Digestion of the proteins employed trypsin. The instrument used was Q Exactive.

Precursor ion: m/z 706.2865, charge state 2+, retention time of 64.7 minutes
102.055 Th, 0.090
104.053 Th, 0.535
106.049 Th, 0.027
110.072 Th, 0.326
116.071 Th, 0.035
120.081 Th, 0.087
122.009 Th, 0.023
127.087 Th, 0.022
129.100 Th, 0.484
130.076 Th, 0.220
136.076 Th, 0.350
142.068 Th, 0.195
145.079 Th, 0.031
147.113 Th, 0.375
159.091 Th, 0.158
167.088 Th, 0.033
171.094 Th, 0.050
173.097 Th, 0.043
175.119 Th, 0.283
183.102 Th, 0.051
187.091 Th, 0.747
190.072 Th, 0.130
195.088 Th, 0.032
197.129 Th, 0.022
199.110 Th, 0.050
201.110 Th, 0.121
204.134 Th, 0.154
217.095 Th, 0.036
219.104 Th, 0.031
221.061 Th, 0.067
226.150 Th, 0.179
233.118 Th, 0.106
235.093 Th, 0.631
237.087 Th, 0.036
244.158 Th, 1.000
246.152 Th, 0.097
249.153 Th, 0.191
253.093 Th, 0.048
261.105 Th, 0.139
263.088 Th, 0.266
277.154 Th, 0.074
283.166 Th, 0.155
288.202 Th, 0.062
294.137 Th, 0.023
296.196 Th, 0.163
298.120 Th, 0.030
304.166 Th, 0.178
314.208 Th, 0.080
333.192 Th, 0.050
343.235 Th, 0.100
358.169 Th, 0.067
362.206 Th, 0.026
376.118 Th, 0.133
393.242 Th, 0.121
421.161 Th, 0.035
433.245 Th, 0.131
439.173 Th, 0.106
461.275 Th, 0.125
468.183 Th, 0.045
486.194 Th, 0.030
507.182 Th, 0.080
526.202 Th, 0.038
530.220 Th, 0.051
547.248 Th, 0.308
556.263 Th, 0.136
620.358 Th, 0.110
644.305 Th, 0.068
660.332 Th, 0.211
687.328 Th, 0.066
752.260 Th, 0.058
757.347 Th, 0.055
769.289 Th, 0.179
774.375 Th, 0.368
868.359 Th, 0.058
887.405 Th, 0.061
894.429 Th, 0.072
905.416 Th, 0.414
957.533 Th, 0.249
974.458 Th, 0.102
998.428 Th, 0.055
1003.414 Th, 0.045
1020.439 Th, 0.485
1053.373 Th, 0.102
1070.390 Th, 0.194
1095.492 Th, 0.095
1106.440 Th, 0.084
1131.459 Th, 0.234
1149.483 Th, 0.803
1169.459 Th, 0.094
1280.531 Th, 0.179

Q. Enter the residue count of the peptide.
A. Number of residues: 11.

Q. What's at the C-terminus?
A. Arginine, R.

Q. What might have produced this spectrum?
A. MMEDMNLNEER
Certainty: confident, 99%

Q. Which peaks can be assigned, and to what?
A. immonium E 102.055, immonium M 104.053, y1 175.119, a2 235.093, b2 263.088, y2 304.166, int(MED) 376.118, y4-NH3 530.220, y4 547.248, y5 660.332, y6-NH3 757.347, y6 774.375, y7-H2O 887.405, y7 905.416, y8-NH3 1003.414, y8 1020.439, y9 1149.483, y10 1280.531

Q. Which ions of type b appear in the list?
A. b2.

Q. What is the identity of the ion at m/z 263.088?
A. m/z 263.088 is due to b2, that is, the first 2 residues (MM), charge 1+.

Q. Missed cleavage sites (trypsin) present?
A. None.

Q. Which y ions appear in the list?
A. y1, y2, y4, y5, y6, y7, y8, y9 and y10.